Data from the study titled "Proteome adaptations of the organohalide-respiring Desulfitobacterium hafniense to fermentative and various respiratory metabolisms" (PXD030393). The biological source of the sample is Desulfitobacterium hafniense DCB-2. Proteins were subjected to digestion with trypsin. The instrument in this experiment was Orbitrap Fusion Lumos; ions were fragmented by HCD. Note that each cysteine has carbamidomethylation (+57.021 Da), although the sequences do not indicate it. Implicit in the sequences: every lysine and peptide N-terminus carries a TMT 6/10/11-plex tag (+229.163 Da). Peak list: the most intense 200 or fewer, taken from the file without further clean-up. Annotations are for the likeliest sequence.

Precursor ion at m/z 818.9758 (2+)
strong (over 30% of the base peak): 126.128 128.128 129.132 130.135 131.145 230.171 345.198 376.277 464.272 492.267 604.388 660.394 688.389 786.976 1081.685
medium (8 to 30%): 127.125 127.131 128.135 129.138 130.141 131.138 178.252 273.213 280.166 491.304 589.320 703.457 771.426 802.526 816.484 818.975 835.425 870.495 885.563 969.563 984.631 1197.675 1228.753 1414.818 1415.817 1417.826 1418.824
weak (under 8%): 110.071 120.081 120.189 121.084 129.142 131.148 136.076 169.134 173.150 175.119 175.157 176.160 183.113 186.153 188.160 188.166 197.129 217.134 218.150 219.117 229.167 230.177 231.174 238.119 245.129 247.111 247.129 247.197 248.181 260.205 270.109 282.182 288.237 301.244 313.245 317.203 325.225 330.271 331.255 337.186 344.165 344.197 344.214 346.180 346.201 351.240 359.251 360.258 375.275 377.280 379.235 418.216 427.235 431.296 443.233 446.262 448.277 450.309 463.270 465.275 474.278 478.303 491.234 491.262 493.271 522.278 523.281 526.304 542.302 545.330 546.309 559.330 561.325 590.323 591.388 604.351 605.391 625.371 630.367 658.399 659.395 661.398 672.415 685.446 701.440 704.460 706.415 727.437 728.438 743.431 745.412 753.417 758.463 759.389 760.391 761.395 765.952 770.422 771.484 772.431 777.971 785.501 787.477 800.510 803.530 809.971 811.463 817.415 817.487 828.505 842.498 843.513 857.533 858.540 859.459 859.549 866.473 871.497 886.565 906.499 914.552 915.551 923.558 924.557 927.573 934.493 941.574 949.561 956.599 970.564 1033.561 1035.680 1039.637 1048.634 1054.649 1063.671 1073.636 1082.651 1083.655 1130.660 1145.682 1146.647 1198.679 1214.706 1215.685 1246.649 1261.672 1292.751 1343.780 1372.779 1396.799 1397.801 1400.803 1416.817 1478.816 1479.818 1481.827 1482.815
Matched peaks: 376.277: y1 +K, 491.304: y2 +D, 604.388: y3 +I, 703.457: y4 +V, 802.526: y5 +V, 949.561: y6 +M[+15.9949], 1048.634: y7 +V, 1145.682: y8 +P, 1292.751: y9 +F, 345.198: b1 +D, 492.267: b2 +F, 589.320: b3 +P, 688.389: b4 +V, 835.425: b5 +M[+15.9949], 934.493: b6 +V, 1033.561: b7 +V, 1146.647: b8 +I, 1261.672: b9 +D, 359.251: y1-NH3, 474.278: y2-NH3, 685.446: y4-H2O, 785.501: y5-NH3, 885.563: y6-CH4SO, 984.631: y7-CH4SO, 1081.685: y8-CH4SO, 1228.753: y9-CH4SO, 771.426: b5-CH4SO, 870.495: b6-CH4SO, 969.563: b7-CH4SO, 1082.651: b8-CH4SO, 1197.675: b9-CH4SO, 317.203: a1, 464.272: a2, 561.325: a3, 660.394: a4, 906.499: a6, 786.976: p-CH4SO^2, 809.971: p-H2O^2, 818.975: p^2, 169.134: int(PV-CO), 197.129: int(PV), 217.134: int(FP-CO), 219.117: int(VM[+15.9949]-CO), 245.129: int(FP), 247.111: int(VM[+15.9949]), 344.165: int(PVM[+15.9949]), 344.197: int(FPV), 346.180: int(VM[+15.9949]V), 443.233: int(PVM[+15.9949]V), 491.234: int(FPVM[+15.9949]), 542.302: int(PVM[+15.9949]VV), 120.081: Imm-F, 230.171: cleaved tag, 126.128: reporter, 127.125: reporter, 127.131: reporter, 128.128: reporter, 128.135: reporter, 129.132: reporter, 129.138: reporter, 129.142: reporter, 130.135: reporter, 130.141: reporter, 131.138: reporter, 131.145: reporter, 131.148: reporter, 121.084: Imm-F M+1, 231.174: cleaved tag M+1, 346.201: b1 M+1, 377.280: y1 M+1, 465.275: a2 M+1, 493.271: b2 M+1, 590.323: b3 M+1, 605.391: y3 M+1, 661.398: a4 M+1, 704.460: y4 M+1, 772.431: b5-CH4SO M+1, 787.477: p-CH4SO^2 M+1, 803.530: y5 M+1, 871.497: b6-CH4SO M+1, 886.565: y6-CH4SO M+1, 970.564: b7-CH4SO M+1, 1083.655: b8-CH4SO M+1, 1198.679: b9-CH4SO M+1
Ranking:
#1 DFPVM[+15.9949]VVIDK (confidence 0.99)
Modified residues: oxidation on M5
Molecular formula: C70[13C]8H127N13[15N]2O20S
Monoisotopic mass: 1635.9312 Da
Precursor mass error: +3.6 ppm
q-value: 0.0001
From protein: Hydro-lyase, Fe-S type, tartrate/fumarate subfamily, beta subunit (Dhaf_4396, B8FVJ9)
Observed mass: 1635.937 Da
Order not fixed by the main ion series: none